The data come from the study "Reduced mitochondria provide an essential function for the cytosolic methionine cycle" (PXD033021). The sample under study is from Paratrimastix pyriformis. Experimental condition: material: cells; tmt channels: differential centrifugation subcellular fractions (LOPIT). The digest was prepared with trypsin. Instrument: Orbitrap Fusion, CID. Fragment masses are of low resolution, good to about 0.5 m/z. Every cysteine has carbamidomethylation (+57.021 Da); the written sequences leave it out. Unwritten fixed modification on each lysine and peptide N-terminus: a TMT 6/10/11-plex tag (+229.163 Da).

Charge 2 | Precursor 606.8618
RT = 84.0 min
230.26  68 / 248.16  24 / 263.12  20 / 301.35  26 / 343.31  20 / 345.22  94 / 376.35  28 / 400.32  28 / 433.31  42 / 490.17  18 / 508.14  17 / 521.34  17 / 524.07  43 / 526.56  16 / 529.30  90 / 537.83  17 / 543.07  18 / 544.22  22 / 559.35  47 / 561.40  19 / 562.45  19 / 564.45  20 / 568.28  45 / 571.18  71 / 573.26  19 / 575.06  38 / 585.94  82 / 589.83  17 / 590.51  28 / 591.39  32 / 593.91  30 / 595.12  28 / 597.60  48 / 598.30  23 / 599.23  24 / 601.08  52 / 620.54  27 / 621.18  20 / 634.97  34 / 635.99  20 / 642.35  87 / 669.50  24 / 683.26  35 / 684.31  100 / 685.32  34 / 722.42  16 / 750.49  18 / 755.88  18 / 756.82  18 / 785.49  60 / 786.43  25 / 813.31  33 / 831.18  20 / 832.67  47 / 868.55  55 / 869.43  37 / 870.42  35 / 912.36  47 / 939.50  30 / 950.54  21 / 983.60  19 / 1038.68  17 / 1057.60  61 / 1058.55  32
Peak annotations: 345.22 is y3 +AVR, 571.18 is y5 +PE, 684.31 is y6 +I, 813.31 is y7 +E, 912.36 is y8 +V, 301.35 is b1 +A, 400.32 is b2 +V, 529.30 is b3 +E, 642.35 is b4 +I, 868.55 is b6 +PE, 939.50 is b7 +A, 1038.68 is b8 +V, 597.60 is precursor-H2O++, 685.32 is y6 13C, 869.43 is b6 13C
Candidate: AVEIPEAVR
Estimated probability: 99%
Other possibilities: n/a
Chemical formula: C51[13C]4H94N13[15N]O16
Precursor mass error: +1.1 ppm
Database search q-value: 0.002
Source protein: Beta-alanine synthase (PAPYR_7641, A0ABQ8UCJ0)
Location: 38-46
Protein's organism: Paratrimastix pyriformis
Specificity: one end was not made by the enzyme